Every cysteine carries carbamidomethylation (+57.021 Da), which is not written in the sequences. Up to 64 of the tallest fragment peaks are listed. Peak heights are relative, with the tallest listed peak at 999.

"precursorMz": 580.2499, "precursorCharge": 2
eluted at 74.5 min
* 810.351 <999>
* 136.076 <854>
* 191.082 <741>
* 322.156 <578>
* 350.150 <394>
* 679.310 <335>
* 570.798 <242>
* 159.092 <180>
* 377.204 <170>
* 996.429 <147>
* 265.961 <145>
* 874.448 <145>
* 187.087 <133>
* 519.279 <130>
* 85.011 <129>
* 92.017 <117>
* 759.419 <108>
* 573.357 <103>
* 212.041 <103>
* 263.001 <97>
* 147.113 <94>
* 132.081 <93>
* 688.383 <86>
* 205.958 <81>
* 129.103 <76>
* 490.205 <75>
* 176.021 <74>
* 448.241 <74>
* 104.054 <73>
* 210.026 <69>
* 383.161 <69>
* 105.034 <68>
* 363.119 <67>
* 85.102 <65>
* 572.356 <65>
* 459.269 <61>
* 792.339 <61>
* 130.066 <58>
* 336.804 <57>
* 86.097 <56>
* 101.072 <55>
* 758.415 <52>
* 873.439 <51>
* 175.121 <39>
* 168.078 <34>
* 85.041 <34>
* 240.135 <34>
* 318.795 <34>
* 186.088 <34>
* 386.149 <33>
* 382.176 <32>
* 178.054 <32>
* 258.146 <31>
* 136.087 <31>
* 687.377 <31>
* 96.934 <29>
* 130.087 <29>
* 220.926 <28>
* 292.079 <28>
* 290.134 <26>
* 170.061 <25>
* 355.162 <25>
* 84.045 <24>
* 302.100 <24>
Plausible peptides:
  YWMCAATEK 0.99
Formula: C51H74N12O15S2
Calculated mass: 1158.4838 Da
Mass error: +1.2 ppm
Backbone bonds with an ion: 7 of 8
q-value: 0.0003
Protein: Activated protein kinase C receptor homolog (Tc00.1047053511211.120, Q4DTN2)
Protein's organism: Trypanosoma cruzi
Neutral mass: 1158.485 Da
Order taken from the database: T7-E8
Peak labels: y(1) = 147.113; y(3) = 377.204; y(4) = 448.241; y(5) = 519.279; y(6) = 679.310; y(7) = 810.351; y(8) = 996.429; b(2) = 350.150; y(1)-H2O = 129.103; y(1)-NH3 = 130.087; y(2)-H2O = 258.146; y(7)-H2O = 792.339; y(8)-NH3^2+ = 490.205; a(2) = 322.156; MC internal = 292.079; MCA internal = 363.119; imm(E-H2O) = 84.045; imm(M) = 104.054; imm(Y) = 136.076; imm(W) = 159.092
Likely co-fragmented peptide: QGVDADINGLR/2 at m/z 579.30, with y(1) = 175.121; b(2) = 186.088; y(4) = 459.269; y(5) = 572.356; y(6) = 687.377; y(7) = 758.415; y(8) = 873.439

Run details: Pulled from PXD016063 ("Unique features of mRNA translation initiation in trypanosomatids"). Species in the dataset: Leishmania tarentolae and Trypanosoma cruzi strain CL Brener. The study determines the cryo-EM structure of the 43S pre-initiation complex from Trypanosoma cruzi and compares features with mammals. Mass spectrometry identified the protein composition of purified initiation complexes, including a kinetoplastid-specific DDX60-like helicase. The enzyme used for digestion was trypsin. The peptides were measured on Q Exactive.